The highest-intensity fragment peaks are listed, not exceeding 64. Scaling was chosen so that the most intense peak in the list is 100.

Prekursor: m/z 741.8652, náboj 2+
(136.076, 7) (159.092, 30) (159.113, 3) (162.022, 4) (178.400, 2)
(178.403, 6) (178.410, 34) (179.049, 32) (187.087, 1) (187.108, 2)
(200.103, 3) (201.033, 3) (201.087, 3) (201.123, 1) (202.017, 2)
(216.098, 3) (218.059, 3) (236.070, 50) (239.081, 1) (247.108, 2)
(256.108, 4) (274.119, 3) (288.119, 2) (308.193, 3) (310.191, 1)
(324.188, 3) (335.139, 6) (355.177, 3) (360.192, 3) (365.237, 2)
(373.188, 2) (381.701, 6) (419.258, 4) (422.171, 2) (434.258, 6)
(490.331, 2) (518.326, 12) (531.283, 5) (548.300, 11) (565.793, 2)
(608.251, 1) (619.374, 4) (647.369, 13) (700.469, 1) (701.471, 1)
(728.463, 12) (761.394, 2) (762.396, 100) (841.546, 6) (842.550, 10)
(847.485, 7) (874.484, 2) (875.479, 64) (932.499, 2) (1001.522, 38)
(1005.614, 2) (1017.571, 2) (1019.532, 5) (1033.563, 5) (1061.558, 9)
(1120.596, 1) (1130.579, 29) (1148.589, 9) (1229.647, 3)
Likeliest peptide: [+304.2071]-ENVDLWSVGC[+57.0215]
Estimated confidence: 50%
Could also be: [+304.2071]-ENVDIWSVGC[+57.0215], probability 50%
Observed mass: 1481.716 Da
Fragment annotation, taking the likeliest candidate: 762.40 = b4 | 875.48 = b5 | 236.07 = y2 | 179.05 = y1 | 159.09 = Imm-W | 1130.58 = b7-H2O | 647.37 = b3 | 548.30 = b2 | 1061.56 = b6 | 1148.59 = b7 | 847.49 = a5 | 335.14 = y3 | 434.26 = b1 | 1033.56 = a6 | 619.37 = a3 | 256.11 = internal WS-H2O | 1229.65 = b8-H2O | 355.18 = internal WSV-H2O | 274.12 = internal WS | 218.06 = y2-H2O | 159.11 = internal SV-CO | 373.19 = internal WSV | 422.17 = y4 | 187.11 = internal SV | 1120.60 = a7 | 608.25 = y5

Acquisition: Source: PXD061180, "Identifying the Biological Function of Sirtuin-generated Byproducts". The specimen is from Homo sapiens. The sample: strain: HCT116; material: cell lysate; extract: soluble fraction after 48-58 °C heat gradient; multiplexed treatments: water control, O-acetyl-ADP-ribose, ADP-ribose, nicotinamide, NAD, AMP (1 mM each). enzyme=trypsin. For these measurements the instrument was Orbitrap Fusion Lumos and fragmentation was done by HCD.